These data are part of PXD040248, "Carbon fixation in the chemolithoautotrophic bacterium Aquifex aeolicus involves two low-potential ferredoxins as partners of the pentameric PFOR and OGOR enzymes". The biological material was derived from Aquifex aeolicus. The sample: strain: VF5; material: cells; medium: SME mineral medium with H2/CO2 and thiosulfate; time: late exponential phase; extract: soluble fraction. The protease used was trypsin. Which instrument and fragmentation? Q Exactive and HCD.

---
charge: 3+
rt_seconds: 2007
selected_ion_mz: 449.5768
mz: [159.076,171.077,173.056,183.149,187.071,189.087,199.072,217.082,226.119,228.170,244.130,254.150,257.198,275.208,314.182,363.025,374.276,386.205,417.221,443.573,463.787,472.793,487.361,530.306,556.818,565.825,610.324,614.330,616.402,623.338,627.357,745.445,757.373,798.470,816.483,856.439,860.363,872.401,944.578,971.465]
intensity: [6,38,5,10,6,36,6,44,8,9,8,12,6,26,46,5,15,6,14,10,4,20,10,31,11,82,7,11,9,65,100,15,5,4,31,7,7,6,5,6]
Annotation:
internal DA-CO 159.076
internal DA 187.071
a2 189.087
b2-H2O 199.072
b2 217.082
internal VK 228.170
internal DK 244.130
y2-H2O 257.198
y2 275.208
y3 374.276
internal ADKA 386.205
prec-H2O(3+) 443.573
y8-H2O(2+) 463.787
y8(2+) 472.793
y4 487.361
y9(2+) 530.306
y10-H2O(2+) 556.818
y10(2+) 565.825
y11-H2O(2+) 614.330
y5 616.402
y11(2+) 623.338
y6 745.445
y7-H2O 798.470
y7 816.483
b8 860.363
y8 944.578
Candidate peptides:
1) TDADKAEEIVKK - firm
PTMs: none
Molecular formula: C57H99N15O22
Calculated monoisotopic mass: 1345.7089 Da
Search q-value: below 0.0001
Protein: Aspartokinase (lysC, O67221)
Species: Aquifex aeolicus
Neutral mass: 1345.709 Da